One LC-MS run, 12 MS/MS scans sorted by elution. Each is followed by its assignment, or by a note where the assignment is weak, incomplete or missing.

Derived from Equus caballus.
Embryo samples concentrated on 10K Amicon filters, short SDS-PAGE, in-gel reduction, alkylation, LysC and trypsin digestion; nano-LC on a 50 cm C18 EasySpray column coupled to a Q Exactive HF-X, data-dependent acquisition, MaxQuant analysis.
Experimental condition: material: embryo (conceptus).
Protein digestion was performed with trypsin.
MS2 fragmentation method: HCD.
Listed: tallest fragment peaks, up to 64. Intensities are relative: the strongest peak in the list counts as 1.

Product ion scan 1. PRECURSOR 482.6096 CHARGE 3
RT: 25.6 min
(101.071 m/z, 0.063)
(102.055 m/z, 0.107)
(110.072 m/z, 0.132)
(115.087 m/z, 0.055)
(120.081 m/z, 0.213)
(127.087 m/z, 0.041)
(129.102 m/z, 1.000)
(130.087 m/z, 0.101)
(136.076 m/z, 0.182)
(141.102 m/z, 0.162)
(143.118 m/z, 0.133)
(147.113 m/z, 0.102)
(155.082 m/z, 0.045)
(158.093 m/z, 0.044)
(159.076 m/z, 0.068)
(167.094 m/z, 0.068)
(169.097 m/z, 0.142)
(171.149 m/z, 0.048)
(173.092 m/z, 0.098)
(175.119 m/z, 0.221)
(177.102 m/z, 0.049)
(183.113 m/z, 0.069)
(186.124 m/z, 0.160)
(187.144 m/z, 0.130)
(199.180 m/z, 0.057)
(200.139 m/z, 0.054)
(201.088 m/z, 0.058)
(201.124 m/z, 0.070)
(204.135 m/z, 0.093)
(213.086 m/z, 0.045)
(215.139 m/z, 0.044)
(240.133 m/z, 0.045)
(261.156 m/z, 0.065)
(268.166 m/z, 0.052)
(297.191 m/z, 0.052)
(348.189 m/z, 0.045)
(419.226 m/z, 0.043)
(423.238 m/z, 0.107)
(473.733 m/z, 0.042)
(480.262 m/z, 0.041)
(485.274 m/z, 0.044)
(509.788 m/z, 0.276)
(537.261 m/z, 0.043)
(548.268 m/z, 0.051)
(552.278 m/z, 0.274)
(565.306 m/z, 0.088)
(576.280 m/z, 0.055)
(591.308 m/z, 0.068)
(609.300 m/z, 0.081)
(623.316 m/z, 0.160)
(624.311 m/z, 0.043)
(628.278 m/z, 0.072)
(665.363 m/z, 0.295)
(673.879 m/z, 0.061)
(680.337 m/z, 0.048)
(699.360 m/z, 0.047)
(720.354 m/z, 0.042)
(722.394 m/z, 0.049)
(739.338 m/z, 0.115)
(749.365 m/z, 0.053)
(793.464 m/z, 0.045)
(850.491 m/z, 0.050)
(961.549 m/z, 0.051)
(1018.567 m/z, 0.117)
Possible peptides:
  (+57.02)-VKAEPAKIETFR	30%
  VK(+57.02)AEPAKIETFR	25%
  VKAE(+57.02)PAKIETFR	10%
  VKAEPAK(+57.02)IETFR	10%
The site of the modification is ambiguous.
Peak labels for the first candidate: 102.06 immonium E | 120.08 immonium F | 129.10 a1 | 158.09 y1-NH3 | 175.12 y1 | 268.17 b2-NH3 | 297.19 PAK internal | 423.24 y3 | 485.27 b4 | 552.28 y4 | 565.31 b5-NH3 | 665.36 y5 | 793.46 y6 | 961.55 y8

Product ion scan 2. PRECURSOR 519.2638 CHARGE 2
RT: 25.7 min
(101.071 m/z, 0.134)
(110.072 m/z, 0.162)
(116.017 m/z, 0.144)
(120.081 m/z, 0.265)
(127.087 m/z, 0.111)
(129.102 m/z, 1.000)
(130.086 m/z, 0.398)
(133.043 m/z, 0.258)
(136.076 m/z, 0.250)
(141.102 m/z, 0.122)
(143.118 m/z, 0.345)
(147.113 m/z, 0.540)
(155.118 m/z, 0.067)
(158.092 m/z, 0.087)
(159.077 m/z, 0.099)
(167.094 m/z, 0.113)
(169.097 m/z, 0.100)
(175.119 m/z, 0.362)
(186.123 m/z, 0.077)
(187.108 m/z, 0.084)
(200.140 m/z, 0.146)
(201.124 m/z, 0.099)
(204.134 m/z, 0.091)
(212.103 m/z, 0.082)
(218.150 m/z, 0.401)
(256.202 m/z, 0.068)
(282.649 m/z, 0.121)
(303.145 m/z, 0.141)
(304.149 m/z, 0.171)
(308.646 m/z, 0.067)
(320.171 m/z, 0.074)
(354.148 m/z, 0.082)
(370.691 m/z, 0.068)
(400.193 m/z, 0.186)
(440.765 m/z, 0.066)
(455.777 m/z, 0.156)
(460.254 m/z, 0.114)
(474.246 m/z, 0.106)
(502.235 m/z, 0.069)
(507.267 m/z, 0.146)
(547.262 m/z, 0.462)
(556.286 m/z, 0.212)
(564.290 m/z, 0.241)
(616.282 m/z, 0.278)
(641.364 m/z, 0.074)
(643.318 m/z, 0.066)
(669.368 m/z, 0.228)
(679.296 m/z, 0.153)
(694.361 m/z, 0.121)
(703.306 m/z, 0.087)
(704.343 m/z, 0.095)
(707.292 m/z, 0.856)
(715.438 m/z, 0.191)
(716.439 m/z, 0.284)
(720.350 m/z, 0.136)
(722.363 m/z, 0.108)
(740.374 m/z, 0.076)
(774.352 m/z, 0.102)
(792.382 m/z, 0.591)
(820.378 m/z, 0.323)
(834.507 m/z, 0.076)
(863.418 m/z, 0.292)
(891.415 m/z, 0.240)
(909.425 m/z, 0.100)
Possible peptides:
  (+57.02)-RGEFC(+57.02)IAK	45%
  RGE(+57.02)FC(+57.02)IAK	25%
The site of the modification is ambiguous.
Peak labels for the first candidate: 120.08 immonium F | 129.10 y1-H2O | 130.09 y1-NH3 | 133.04 immonium C(cam) | 147.11 y1 | 200.14 y2-H2O | 201.12 y2-NH3 | 218.15 y2 | 354.15 b5²⁺ | 400.19 b3 | 547.26 b4 | 679.30 a5 | 707.29 b5 | 792.38 a6 | 820.38 b6 | 863.42 a7 | 891.42 b7

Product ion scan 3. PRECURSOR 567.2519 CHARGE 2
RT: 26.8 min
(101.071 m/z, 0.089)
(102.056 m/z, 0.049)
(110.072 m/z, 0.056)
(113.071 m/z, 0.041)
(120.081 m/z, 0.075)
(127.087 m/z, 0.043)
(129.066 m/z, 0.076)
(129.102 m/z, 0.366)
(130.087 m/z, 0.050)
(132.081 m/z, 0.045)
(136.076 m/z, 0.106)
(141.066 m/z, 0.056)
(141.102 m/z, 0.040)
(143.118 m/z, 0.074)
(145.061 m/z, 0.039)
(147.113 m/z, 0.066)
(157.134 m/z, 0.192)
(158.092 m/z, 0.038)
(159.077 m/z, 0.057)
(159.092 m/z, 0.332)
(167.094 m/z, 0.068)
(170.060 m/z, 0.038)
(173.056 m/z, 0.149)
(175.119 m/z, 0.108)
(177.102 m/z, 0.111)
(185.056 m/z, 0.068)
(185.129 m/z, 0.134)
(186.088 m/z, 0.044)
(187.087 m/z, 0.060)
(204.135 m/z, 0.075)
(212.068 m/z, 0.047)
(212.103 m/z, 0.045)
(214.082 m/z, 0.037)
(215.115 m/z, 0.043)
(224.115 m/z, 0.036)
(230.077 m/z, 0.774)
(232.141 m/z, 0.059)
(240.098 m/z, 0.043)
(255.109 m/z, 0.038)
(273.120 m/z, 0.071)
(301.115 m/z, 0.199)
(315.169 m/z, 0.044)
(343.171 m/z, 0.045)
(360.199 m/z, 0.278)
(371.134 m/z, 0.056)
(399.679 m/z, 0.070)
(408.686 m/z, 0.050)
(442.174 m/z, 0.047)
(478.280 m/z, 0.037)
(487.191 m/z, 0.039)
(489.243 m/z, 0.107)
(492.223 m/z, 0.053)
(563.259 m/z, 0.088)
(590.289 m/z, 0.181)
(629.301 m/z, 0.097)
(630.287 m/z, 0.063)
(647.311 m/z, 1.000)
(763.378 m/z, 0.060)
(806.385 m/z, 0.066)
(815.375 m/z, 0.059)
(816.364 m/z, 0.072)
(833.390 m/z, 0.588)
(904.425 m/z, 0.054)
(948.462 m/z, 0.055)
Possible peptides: unknown

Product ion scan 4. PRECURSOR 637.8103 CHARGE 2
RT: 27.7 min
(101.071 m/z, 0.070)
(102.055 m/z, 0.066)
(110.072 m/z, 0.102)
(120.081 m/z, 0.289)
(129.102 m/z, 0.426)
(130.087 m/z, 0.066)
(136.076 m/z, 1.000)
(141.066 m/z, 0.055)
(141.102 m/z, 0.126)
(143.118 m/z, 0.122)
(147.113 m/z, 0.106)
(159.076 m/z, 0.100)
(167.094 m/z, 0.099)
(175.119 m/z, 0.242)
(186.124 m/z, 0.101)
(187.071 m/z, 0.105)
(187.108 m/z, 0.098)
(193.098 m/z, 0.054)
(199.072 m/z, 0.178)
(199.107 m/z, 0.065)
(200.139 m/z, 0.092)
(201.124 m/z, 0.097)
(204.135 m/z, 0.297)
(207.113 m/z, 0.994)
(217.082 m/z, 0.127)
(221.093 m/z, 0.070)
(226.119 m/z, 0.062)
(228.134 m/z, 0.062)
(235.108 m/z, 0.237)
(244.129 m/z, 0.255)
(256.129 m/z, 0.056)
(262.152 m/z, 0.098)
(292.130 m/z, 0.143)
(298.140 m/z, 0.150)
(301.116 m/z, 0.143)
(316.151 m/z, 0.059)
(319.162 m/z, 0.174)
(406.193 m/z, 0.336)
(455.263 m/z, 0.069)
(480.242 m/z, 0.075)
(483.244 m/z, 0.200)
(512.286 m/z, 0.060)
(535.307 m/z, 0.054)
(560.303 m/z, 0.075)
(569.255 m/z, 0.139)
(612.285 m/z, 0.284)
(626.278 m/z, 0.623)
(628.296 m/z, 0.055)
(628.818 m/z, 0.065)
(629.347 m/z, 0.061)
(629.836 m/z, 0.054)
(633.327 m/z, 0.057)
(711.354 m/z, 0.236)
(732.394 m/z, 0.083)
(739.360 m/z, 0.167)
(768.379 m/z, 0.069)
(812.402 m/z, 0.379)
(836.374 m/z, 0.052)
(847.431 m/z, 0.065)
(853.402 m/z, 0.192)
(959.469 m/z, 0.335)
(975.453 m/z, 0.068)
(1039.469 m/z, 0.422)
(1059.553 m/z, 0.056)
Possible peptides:
  ESVFTVEGGH(+57.02)R	70%
Peak labels: 102.06 a1 | 110.07 immonium H | 120.08 immonium F | 175.12 y1 | 199.07 b2-H2O | 217.08 b2 | 298.14 b3-H2O | 316.15 b3 | 480.24 y8²⁺ | 483.24 y4 | 612.29 y5 | 711.35 y6 | 812.40 y7 | 959.47 y8

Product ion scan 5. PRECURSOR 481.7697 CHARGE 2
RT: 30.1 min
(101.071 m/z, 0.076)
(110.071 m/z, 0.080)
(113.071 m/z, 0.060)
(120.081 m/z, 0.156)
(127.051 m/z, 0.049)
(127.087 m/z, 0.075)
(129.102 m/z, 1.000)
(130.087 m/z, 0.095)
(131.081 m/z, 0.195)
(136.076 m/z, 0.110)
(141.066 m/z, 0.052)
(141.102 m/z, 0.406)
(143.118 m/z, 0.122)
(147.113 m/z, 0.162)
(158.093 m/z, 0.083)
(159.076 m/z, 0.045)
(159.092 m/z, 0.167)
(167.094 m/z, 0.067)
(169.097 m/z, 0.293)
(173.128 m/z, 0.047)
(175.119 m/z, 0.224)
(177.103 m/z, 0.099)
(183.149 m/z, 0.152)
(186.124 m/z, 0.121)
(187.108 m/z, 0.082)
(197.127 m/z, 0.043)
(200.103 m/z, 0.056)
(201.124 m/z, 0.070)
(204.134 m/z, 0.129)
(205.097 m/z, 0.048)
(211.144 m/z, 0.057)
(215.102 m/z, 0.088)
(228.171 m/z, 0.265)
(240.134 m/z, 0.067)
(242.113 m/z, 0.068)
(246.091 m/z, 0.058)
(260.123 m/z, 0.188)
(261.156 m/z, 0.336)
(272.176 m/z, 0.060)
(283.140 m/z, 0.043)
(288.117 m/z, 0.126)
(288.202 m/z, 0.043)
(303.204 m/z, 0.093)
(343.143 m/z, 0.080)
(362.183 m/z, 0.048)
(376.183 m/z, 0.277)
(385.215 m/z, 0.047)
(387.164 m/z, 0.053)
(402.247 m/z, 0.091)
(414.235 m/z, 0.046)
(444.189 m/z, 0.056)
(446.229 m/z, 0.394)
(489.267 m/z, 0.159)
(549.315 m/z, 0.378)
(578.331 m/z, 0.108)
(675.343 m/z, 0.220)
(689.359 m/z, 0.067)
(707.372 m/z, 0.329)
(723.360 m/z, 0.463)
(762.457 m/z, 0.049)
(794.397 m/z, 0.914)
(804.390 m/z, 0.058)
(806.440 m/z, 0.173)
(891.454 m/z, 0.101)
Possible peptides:
  (+57.02)-VVEFQGVK	70%
Peak labels: 101.07 immonium Q | 120.08 immonium F | 129.10 a1 | 130.09 y1-NH3 | 147.11 y1 | 228.17 a2 | 303.20 y3 | 414.24 y4-NH3 | 578.33 y5 | 689.36 y6-H2O | 707.37 y6 | 806.44 y7

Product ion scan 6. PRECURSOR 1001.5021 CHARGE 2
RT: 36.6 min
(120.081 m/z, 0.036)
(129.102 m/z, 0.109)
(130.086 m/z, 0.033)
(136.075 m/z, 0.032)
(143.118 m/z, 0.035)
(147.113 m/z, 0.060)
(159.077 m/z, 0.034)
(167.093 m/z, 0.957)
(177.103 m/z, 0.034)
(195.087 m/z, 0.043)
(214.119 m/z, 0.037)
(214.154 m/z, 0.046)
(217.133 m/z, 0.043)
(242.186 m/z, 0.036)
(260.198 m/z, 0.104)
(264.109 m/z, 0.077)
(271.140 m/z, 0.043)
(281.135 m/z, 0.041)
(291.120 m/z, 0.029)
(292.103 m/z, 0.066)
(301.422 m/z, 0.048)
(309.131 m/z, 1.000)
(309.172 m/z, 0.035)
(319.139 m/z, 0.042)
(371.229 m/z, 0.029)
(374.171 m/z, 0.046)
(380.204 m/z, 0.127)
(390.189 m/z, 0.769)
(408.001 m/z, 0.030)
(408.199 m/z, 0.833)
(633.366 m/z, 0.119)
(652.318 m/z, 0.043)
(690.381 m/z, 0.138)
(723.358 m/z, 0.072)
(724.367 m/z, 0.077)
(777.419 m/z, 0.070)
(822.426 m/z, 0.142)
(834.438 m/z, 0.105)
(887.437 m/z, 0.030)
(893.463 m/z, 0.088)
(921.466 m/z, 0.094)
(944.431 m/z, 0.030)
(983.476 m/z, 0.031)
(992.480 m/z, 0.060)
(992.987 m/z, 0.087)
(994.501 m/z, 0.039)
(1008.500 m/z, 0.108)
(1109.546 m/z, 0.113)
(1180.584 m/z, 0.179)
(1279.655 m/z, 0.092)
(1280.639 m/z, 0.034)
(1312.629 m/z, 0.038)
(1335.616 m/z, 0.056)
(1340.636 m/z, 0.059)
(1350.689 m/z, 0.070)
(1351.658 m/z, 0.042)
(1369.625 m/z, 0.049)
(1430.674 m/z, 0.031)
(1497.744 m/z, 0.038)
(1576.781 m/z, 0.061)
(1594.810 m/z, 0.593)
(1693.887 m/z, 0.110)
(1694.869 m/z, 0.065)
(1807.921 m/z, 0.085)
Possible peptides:
  (+57.02)-HNVPFAVATSSGSGPFELK	45%
  H(+57.02)NVPFAVATSSGSGPFELK	45%
The site of the modification is ambiguous.
Species: Equus caballus
Peak labels for the first candidate: 120.08 immonium F | 129.10 y1-H2O | 130.09 y1-NH3 | 147.11 y1 | 167.09 a1 | 195.09 b1 | 214.12 NV internal | 242.19 y2-H2O | 260.20 y2 | 281.14 a2 | 291.12 b2-H2O | 292.10 b2-NH3 | 309.13 b2 | 371.23 y3-H2O | 374.17 PFE internal | 380.20 a3 | 390.19 b3-H2O | 408.20 b3 | 633.37 y5 | 652.32 b5 | 690.38 y6 | 723.36 b6 | 777.42 y7 | 822.43 b7 | 834.44 y8 | 893.46 b8 | 921.47 y9 | 992.99 parent-NH3²⁺ | 994.50 b9 | 1008.50 y10 | 1109.55 y11 | 1180.58 y12 | 1279.66 y13 | 1312.63 b13 | 1350.69 y14 | 1594.81 y16 | 1693.89 y17 | 1807.92 y18

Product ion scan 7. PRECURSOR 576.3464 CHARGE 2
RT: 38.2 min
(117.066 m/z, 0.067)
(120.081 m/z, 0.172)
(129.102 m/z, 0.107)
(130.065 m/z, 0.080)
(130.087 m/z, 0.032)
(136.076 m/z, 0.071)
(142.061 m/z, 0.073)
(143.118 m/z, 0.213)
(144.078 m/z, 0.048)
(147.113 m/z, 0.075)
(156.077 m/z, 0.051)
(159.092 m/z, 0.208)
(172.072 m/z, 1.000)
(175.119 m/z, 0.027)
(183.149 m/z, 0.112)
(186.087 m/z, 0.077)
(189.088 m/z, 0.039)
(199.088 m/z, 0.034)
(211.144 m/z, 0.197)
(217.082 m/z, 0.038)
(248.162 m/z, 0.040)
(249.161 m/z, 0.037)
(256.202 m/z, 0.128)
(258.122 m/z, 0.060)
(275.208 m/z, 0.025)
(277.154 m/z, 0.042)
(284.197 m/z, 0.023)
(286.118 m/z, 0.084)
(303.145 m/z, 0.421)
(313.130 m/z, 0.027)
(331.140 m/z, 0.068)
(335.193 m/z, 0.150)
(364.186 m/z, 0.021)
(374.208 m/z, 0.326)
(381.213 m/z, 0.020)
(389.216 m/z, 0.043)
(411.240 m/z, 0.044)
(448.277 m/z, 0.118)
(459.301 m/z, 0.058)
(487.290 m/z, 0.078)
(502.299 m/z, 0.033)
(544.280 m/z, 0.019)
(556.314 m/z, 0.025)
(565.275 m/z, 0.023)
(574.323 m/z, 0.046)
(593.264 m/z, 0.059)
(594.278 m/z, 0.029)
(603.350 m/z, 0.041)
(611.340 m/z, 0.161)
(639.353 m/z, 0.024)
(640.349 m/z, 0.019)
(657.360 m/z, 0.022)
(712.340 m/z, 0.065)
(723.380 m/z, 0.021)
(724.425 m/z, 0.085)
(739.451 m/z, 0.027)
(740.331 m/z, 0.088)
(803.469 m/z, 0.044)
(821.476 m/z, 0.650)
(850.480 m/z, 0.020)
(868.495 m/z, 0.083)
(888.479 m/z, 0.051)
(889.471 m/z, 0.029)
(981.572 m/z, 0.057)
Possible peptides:
  (+57.02)-ILEFFGLKK	40%
Peak labels: 120.08 immonium F | 129.10 y1-H2O | 130.09 y1-NH3 | 143.12 a1 | 147.11 y1 | 256.20 a2 | 275.21 y2 | 284.20 b2 | 739.45 y6 | 850.48 y7-H2O | 868.50 y7 | 981.57 y8

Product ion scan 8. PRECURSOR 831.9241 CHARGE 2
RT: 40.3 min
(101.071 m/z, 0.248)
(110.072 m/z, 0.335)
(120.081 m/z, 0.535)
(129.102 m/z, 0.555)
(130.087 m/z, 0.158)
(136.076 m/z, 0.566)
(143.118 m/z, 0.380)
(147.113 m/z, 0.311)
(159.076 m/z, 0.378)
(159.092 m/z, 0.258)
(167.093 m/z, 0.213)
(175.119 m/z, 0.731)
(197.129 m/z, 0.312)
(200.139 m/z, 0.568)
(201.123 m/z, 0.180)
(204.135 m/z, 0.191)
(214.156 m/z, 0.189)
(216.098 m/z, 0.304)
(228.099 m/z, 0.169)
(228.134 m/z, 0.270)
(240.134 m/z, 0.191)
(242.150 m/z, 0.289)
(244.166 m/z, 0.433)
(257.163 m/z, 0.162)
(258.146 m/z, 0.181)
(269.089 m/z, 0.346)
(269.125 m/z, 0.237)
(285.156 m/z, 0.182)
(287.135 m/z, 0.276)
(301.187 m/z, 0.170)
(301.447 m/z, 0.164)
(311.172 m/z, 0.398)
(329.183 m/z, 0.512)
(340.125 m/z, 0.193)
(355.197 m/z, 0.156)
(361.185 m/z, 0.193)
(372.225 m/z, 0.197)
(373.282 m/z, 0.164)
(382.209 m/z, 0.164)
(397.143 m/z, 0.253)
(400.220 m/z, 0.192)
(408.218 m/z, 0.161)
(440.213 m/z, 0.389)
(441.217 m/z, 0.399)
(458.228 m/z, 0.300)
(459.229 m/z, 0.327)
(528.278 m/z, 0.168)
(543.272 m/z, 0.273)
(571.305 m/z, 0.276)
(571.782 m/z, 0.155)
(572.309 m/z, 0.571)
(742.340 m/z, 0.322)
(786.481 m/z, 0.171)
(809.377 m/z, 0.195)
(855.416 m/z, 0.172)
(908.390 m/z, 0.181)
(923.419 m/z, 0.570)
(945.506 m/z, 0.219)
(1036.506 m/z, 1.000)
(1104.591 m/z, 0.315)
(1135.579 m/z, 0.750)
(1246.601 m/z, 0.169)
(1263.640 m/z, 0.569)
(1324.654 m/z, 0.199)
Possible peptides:
  SAAGLQVLND(+57.02)YLADR	65%
Peak labels: 101.07 immonium Q | 136.08 immonium Y | 159.08 b2 | 175.12 y1 | 242.15 AGL internal | 269.13 b4-H2O | 287.14 b4 | 361.19 y3 | 372.23 a5 | 382.21 b5-H2O | 400.22 b5 | 528.28 b6 | 809.38 y6 | 923.42 y7 | 1036.51 y8 | 1135.58 y9 | 1246.60 y10-NH3 | 1263.64 y10

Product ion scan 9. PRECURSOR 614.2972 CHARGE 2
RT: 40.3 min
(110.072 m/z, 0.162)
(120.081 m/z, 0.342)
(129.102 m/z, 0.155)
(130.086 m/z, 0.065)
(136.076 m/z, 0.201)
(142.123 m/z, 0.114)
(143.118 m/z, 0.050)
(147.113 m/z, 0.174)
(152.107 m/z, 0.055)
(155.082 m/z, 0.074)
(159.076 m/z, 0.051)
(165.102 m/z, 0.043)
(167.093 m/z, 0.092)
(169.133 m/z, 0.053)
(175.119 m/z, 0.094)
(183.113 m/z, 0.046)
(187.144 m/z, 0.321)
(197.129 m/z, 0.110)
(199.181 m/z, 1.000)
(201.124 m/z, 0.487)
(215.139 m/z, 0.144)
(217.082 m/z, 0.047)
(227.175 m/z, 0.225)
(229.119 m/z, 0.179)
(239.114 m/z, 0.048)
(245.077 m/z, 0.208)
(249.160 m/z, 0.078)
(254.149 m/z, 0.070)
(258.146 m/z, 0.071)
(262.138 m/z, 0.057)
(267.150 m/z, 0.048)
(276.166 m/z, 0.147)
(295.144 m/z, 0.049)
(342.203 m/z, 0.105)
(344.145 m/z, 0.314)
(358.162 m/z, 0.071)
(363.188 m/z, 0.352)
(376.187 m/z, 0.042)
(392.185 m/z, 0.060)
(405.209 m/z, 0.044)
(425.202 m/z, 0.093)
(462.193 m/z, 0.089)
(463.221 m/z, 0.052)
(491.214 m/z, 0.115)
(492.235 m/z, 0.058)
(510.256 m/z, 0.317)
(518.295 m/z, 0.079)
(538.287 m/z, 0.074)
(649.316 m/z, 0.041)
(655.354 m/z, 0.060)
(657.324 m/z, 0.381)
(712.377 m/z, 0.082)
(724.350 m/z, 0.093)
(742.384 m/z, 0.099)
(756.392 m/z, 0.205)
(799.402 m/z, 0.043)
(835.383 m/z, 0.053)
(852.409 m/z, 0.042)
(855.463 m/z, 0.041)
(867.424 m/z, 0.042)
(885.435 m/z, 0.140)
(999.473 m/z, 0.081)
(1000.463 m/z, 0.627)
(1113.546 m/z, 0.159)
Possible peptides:
  DIFQE(+57.02)IYDK	75%
Peak labels: 120.08 immonium F | 129.10 y1-H2O | 130.09 y1-NH3 | 136.08 immonium Y | 147.11 y1 | 201.12 a2 | 229.12 b2 | 262.14 y2 | 376.19 b3 | 425.20 y3 | 463.22 E(+57.02)IY internal | 538.29 y4 | 724.35 y5 | 835.38 y6-NH3 | 852.41 y6 | 999.47 y7

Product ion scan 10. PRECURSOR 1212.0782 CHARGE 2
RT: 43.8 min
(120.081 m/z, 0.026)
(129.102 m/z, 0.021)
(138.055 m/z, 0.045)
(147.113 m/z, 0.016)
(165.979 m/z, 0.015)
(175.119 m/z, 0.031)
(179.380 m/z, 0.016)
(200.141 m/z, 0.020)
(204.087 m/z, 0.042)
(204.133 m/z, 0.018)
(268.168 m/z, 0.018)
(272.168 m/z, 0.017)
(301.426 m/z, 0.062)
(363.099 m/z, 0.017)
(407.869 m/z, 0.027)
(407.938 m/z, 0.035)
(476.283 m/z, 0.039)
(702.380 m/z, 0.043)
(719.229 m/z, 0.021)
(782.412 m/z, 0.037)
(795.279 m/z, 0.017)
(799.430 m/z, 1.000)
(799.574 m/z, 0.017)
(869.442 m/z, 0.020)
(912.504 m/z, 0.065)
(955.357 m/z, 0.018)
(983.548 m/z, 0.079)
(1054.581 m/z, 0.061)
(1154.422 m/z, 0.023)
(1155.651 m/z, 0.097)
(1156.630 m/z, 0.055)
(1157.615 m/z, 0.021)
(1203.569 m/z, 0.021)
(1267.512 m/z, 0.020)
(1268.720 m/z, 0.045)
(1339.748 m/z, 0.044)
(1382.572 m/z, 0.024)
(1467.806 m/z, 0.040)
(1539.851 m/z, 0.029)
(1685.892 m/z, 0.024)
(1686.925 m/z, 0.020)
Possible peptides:
  ASC(+57.02)SDSEFAQALTAAIPPESLTR picked at isotope +1	99%
Bond coverage: 12 of 22; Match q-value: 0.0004
Peak labels: 120.08 immonium F | 175.12 y1 | 476.28 y4 | 702.38 y6 | 719.23 b7-H2O | 782.41 y7-NH3 | 799.43 y7 | 912.50 y8 | 955.36 b9 | 983.55 y9 | 1054.58 y10 | 1154.42 b11 | 1155.65 y11 | 1267.51 b12 | 1268.72 y12 | 1339.75 y13 | 1467.81 y14 | 1685.89 y16

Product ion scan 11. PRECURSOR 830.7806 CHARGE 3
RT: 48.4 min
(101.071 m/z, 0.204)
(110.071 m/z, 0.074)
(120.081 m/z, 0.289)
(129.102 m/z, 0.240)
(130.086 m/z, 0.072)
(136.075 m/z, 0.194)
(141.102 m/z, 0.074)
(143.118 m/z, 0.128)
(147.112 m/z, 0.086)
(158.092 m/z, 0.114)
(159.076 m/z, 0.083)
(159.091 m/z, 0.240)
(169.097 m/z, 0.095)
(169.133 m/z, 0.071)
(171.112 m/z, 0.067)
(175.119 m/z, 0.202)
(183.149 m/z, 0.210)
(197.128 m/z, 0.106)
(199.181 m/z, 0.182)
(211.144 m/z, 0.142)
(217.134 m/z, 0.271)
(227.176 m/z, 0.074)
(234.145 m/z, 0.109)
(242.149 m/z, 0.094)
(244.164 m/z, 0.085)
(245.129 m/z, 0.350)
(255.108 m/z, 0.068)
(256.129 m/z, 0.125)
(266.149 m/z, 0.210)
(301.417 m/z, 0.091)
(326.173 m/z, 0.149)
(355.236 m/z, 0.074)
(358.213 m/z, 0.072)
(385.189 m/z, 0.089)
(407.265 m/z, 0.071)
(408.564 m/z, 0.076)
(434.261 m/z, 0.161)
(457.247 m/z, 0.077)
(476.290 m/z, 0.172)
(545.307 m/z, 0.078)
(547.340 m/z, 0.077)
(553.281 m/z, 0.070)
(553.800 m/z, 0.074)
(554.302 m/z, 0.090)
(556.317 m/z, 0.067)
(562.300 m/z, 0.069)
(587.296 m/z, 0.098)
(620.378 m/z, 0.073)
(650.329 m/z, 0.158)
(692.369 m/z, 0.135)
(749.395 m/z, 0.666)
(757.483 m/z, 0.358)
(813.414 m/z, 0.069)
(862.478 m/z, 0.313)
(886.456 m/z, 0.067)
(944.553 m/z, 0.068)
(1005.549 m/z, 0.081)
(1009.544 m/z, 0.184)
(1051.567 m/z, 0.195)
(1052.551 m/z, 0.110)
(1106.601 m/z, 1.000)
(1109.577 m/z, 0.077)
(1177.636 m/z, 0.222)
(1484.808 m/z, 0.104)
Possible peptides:
  ATTPVIM(+15.99)VGPGTGIAPFIGFIQER picked at isotope +2	90%
Bond coverage: 8 of 23; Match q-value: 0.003; Species: Equus caballus
Peak labels: 101.07 immonium Q | 120.08 immonium F | 158.09 y1-NH3 | 175.12 y1 | 242.15 GIA internal | 256.13 b3-H2O | 358.21 PFI internal | 457.25 PVIM(+15.99) internal | 545.31 y4 | 553.80 y9²⁺ | 554.30 y9²⁺ M+1 | 556.32 PVIM(+15.99)V internal | 562.30 PFIGF internal | 692.37 y5 | 749.40 y6 | 862.48 y7 | 1009.54 y8 | 1106.60 y9 | 1177.64 y10

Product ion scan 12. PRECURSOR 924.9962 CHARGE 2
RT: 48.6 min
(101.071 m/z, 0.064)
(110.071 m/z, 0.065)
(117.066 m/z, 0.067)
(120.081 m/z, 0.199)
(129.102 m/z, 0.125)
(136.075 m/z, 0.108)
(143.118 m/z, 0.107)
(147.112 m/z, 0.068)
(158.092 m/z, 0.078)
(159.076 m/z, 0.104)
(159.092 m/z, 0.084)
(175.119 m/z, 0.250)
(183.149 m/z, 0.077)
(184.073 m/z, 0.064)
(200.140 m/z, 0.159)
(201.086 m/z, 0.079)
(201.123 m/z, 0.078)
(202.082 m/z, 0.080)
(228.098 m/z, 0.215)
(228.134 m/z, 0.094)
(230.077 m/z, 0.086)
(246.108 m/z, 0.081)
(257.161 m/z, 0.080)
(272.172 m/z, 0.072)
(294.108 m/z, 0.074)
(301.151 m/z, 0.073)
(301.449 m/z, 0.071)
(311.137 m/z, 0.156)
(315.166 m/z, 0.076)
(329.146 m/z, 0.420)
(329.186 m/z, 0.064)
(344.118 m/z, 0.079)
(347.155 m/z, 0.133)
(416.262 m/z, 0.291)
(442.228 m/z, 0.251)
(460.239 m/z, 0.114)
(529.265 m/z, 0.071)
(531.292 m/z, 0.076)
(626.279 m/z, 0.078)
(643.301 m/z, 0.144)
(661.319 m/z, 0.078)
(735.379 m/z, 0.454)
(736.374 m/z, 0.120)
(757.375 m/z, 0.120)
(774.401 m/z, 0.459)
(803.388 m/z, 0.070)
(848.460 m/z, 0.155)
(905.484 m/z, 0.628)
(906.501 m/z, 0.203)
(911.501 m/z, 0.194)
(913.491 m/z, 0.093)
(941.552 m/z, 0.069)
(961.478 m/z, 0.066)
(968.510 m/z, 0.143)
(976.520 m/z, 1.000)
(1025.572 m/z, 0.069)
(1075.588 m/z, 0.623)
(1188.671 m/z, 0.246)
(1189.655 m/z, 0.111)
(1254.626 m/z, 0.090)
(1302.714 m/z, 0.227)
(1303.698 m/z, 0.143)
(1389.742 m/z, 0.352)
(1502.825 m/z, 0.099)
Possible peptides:
  (+57.02)-STTLSNLVAGLGFDLQR	70%
Peak labels: 101.07 immonium Q | 117.07 a1 | 120.08 immonium F | 158.09 y1-NH3 | 175.12 y1 | 184.07 SN-H2O internal | 200.14 NL-CO internal | 201.12 LS internal | 202.08 SN internal | 228.10 b2-H2O | 228.13 NL internal | 246.11 b2 | 315.17 LSN internal | 329.15 b3-H2O | 347.16 b3 | 416.26 y3 | 442.23 b4-H2O | 460.24 b4 | 529.27 b5-H2O | 531.29 y4 | 643.30 b6-H2O | 661.32 b6 | 735.38 y6 | 757.38 b7-NH3 | 774.40 b7 | 848.46 y7 | 905.48 y8 | 976.52 y9 | 1075.59 y10 | 1188.67 y11 | 1302.71 y12 | 1389.74 y13 | 1502.83 y14